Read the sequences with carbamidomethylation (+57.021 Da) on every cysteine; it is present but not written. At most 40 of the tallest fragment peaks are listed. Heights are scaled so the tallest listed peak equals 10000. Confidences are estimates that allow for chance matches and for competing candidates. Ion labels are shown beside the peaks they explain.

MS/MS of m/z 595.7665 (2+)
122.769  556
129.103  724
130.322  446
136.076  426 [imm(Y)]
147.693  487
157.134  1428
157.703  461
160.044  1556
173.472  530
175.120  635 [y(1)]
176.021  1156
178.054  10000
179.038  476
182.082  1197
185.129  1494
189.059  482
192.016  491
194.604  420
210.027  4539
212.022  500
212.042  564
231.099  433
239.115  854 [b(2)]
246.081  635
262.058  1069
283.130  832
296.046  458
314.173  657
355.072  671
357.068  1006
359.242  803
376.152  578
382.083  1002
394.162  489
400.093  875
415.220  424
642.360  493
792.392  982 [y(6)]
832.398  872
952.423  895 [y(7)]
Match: THCPDLEYR [0.40]

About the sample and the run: Sample organism: Candidatus Kuenenia stuttgartensis. The sample: run type: fraction series; strain: CSTR1; material: cell extract; extract: size exclusion fraction F4 (0.5 mL); fraction: F4. Proteins were subjected to digestion with trypsin. Instrument used: Orbitrap Fusion. Fragmentation used: HCD.